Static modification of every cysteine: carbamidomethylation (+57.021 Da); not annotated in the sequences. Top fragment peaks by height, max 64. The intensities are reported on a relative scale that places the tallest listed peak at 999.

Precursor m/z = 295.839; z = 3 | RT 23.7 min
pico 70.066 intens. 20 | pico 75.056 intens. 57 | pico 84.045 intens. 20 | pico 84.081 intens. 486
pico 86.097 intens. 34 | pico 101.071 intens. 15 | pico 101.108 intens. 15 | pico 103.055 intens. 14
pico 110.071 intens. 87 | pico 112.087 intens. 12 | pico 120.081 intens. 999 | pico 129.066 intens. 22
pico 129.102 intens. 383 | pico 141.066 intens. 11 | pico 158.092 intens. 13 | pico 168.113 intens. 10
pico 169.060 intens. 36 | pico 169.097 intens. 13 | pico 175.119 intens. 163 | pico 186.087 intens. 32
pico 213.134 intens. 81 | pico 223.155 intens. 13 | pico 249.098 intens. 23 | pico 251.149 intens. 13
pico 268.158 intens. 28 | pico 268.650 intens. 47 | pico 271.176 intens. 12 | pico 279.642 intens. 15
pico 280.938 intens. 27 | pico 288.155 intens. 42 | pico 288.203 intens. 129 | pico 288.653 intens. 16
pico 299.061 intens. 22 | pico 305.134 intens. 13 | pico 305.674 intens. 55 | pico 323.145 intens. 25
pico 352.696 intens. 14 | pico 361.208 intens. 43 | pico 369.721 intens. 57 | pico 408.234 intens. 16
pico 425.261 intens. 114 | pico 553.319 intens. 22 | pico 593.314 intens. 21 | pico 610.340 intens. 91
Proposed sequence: FKGQHIR
How sure: 99%
Lower-ranked matches: nothing close
Monoisotopic mass: 884.4981 Da | Share of listed intensity explained: 77% | Backbone bonds with an ion: 6 of 6 | Protein: Chondroadherin (CHAD, O15335) | Taxon: Homo sapiens | Neutral mass: 884.495 Da
Peaks accounted for: 120.081: imm F, 84.081: imm K-NH3, 175.119: y1, 288.203: y2, 425.261: y3, 610.340: y5, 110.071: imm H, 213.134: y3^2, 369.721: y6^2, 305.674: y5^2, 268.650: y4-NH3^2, 361.208: y6-NH3^2, 86.097: imm L/I, 186.087: int GQ, 323.145: int GQH, 553.319: y4, 593.314: y5-NH3, 84.045: imm Q-NH3, 408.234: y3-NH3, 101.071: imm Q, 101.108: imm K, 251.149: int HI, 223.155: int HI-CO, 158.092: y1-NH3, 271.176: y2-NH3, 112.087: imm R-NH3

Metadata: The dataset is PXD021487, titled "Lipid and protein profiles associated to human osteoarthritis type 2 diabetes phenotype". Origin (species): Homo sapiens. Human articular cartilage from osteoarthritis patients with or without type 2 diabetes was profiled to find protein (and lipid) differences linked to the metabolic osteoarthritis/diabetes phenotype. The proteomic part uses label-free shotgun LC-MS/MS of cartilage digests. Conditions of this sample: material: cartilage tissue; clinical group: osteoarthritis; extract: tryptic peptide digest. Proteolysis: trypsin. Acquisition: HCD on Q Exactive.